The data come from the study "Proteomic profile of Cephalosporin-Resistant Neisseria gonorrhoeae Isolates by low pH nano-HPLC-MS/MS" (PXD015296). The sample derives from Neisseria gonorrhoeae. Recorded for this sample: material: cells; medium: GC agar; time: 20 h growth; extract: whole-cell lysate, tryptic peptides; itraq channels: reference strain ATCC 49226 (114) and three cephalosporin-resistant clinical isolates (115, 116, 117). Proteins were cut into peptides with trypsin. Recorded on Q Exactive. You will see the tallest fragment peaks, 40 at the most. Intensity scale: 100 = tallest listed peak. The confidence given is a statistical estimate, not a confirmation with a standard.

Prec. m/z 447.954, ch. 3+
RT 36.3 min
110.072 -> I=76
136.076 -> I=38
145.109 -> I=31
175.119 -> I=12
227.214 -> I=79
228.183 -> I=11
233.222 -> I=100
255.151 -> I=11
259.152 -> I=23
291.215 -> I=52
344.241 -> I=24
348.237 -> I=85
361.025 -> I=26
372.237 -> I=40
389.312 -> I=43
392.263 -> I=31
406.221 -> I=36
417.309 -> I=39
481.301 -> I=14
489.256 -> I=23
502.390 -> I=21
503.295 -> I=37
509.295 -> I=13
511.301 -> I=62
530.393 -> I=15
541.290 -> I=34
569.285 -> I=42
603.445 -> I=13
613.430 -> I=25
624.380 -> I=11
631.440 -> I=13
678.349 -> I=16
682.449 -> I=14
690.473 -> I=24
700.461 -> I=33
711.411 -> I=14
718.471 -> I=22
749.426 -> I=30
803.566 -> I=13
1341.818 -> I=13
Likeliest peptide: [+144.1021]-K[+144.1021]ITSLYGK[+144.1021] [99%]
PTMs: an iTRAQ 4-plex tag on the N-terminus, an iTRAQ 4-plex tag on K1 and an iTRAQ 4-plex tag on K8
Formula: C54[13C]9H108N13[15N]3O15
Theoretical neutral mass: 1340.8393 Da
Share of listed intensity explained: 43%
Bonds covered: 7 of 7
Observed mass: 1340.840 Da
Peak annotations: 348.237: y_2+, 511.301: y_3+, 291.215: y_1+, 389.312: a_1+, 417.309: b_1+, 136.076: Imm-Y, 700.461: b_4-H2O+, 145.109: cleaved tag, 613.430: b_3-H2O+, 690.473: a_4+, 718.471: b_4+, 502.390: a_2+, 530.393: b_2+, 711.411: y_5+, 603.445: a_3+, 631.440: b_3+, 624.380: y_4+